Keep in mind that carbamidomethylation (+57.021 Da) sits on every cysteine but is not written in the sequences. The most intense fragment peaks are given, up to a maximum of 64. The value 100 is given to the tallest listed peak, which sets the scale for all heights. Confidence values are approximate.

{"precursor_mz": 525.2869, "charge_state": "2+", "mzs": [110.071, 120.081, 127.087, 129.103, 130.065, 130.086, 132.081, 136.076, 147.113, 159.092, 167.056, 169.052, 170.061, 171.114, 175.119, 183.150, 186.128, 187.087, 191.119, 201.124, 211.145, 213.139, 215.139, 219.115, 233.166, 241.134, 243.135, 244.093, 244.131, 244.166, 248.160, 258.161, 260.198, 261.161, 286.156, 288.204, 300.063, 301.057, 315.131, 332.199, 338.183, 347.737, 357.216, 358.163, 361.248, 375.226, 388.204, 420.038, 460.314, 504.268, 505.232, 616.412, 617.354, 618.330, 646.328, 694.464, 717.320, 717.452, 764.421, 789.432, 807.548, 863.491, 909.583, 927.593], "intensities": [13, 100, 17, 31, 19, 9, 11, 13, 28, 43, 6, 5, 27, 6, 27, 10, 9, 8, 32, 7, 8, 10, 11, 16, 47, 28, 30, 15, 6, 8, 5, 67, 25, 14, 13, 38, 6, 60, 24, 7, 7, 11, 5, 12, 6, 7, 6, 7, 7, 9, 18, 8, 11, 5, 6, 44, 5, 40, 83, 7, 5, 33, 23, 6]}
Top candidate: WVFLEDLK (high)
Chemical formula: C52H76N10O13
Monoisotopic mass: 1048.5593 Da
Precursor mass error: -0.1 ppm
Bonds covered: 7 of 7
Precursor neutral mass: 1048.559 Da
Assigned peaks: y1 = 147.113; y2 = 260.198; y3 = 375.226; y4 = 504.268; y5 = 617.354; y6 = 764.421; y7 = 863.491; b2 = 286.156; y1-H2O = 129.103; y1-NH3 = 130.086; y3-H2O = 357.216; a2 = 258.161; internal-LED = 358.163; internal-FLED = 505.232; imm. F = 120.081; imm. W = 159.092

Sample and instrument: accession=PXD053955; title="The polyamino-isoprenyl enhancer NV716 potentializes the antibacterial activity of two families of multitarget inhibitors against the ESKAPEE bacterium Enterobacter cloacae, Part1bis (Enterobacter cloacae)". Taxonomy: Enterobacter cloacae. Experimental condition: strain: ATCC 23355; material: cell lysate; extract: streptavidin enrichment of click-labelled proteins. The digesting enzyme was trypsin. Instrument of acquisition: Q Exactive Plus. Note that fragments of known charge are reported as if singly charged.